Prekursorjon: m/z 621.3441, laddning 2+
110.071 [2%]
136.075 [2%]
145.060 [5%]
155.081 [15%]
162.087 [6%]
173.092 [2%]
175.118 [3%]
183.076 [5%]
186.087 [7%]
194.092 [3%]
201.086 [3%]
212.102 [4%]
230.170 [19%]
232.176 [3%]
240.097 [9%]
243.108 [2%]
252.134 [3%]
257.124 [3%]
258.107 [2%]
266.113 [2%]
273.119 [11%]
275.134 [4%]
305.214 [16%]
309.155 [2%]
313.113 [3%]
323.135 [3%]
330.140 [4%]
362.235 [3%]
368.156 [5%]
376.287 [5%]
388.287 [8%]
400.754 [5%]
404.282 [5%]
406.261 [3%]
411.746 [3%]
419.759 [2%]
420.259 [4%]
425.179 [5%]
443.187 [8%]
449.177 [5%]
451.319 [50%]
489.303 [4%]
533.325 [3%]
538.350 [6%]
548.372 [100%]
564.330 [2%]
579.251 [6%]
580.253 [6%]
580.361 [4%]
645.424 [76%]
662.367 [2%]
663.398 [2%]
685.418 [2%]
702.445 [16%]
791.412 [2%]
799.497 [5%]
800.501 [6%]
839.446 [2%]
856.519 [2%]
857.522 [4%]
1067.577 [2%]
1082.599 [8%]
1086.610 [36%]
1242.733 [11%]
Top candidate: (ac)-ASGQGPGPPK(tmtpro) 0.99
Elemental formula: C48[13C]7H89N13[15N]2O17 | Monoisotopic mass: 1240.6736 Da | Precursor mass error: +0.0 ppm | Matched intensity: 65% | Backbone bonds with an ion: 8 of 9 | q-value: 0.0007 | From protein: Bcl-2 homologous antagonist/killer (Bak1, O08734) | Order not fixed by the main ion series: A1-S2
What each peak is:
110.071 [2%] unknown
136.075 [2%] unknown
145.060 [5%] int. SG
155.081 [15%] int. GP
162.087 [6%] unknown
173.092 [2%] a2
175.118 [3%] unknown
183.076 [5%] b2-H2O
186.087 [7%] int. GQ
194.092 [3%] unknown
201.086 [3%] b2
212.102 [4%] int. GPG
230.170 [19%] unknown
232.176 [3%] unknown
240.097 [9%] b3-H2O
243.108 [2%] int. GQG
252.134 [3%] int. PGP
257.124 [3%] unknown
258.107 [2%] b3
266.113 [2%] unknown
273.119 [11%] int. SGQ
275.134 [4%] unknown
305.214 [16%] whole tag
309.155 [2%] int. GPGP
313.113 [3%] unknown
323.135 [3%] unknown
330.140 [4%] int. SGQG
362.235 [3%] unknown
368.156 [5%] b4-H2O
376.287 [5%] unknown
388.287 [8%] unknown
400.754 [5%] unknown
404.282 [5%] unknown
406.261 [3%] unknown
411.746 [3%] unknown
419.759 [2%] unknown
420.259 [4%] unknown
425.179 [5%] b5-H2O
443.187 [8%] b5
449.177 [5%] unknown
451.319 [50%] y1
489.303 [4%] unknown
533.325 [3%] unknown
538.350 [6%] unknown
548.372 [100%] y2
564.330 [2%] unknown
579.251 [6%] b7-H2O
580.253 [6%] unknown
580.361 [4%] unknown
645.424 [76%] y3
662.367 [2%] unknown
663.398 [2%] unknown
685.418 [2%] y4-NH3
702.445 [16%] y4
791.412 [2%] unknown
799.497 [5%] y5
800.501 [6%] unknown
839.446 [2%] unknown
856.519 [2%] y6
857.522 [4%] unknown
1067.577 [2%] unknown
1082.599 [8%] unknown
1086.610 [36%] unknown
1242.733 [11%] unknown

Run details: The sample was prepared from Mus musculus. Recorded for this sample: material: chondrocytes; extract: total protein (unenriched); fraction: 04. Digest: trypsin. Mass spectrometer used: Orbitrap Fusion Lumos.